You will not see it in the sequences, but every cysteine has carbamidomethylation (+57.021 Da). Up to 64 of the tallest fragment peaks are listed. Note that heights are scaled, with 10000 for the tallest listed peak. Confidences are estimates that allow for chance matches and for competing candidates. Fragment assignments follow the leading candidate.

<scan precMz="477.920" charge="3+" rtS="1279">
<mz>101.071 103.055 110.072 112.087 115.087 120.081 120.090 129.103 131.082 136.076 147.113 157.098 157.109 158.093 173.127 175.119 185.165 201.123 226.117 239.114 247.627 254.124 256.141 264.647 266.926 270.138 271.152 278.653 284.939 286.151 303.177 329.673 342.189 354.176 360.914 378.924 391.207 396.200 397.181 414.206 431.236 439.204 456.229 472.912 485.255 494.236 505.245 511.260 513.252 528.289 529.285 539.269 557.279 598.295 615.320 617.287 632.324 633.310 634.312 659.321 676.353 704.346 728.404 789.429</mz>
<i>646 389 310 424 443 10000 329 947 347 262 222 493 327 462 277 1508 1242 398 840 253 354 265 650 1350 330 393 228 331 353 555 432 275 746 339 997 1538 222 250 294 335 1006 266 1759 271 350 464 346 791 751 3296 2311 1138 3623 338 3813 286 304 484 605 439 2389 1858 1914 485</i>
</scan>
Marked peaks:
mz,ion
101.071,imm Q
112.087,imm R-NH3
120.081,imm F
157.109,y1-H2O
158.093,y1-NH3
173.127,internal IS-CO
175.119,y1
201.123,internal IS
226.117,internal PQ
254.124,b2-NH3
264.647,y4++
270.138,b5-H2O++
271.152,b2
286.151,y2-NH3
303.177,y2
342.189,b3
354.176,internal PQQ
414.206,y3-NH3
431.236,y3
439.204,b4-NH3
456.229,b4
511.260,y4-NH3
528.289,y4
529.285,a5
539.269,b5-H2O
557.279,b5
598.295,y5-NH3
615.320,y5
676.353,a6
704.346,b6
728.404,y6
Top hit: RNANTFISPQQR
Match confidence: 0.99
Runners-up: none close
Mods: none | Chemical formula: C60H98N22O19 | Cleavages seen: 10 of 11 | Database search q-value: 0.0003 | Observed mass: 1430.738 Da

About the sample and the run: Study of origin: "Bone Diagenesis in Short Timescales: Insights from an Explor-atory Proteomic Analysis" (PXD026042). The sample was taken from Rattus rattus. Sample details: material: limb bone; extract: acid-insoluble guanidine hydrochloride extract. Protein cleavage by trypsin. Instrument: Q Exactive HF.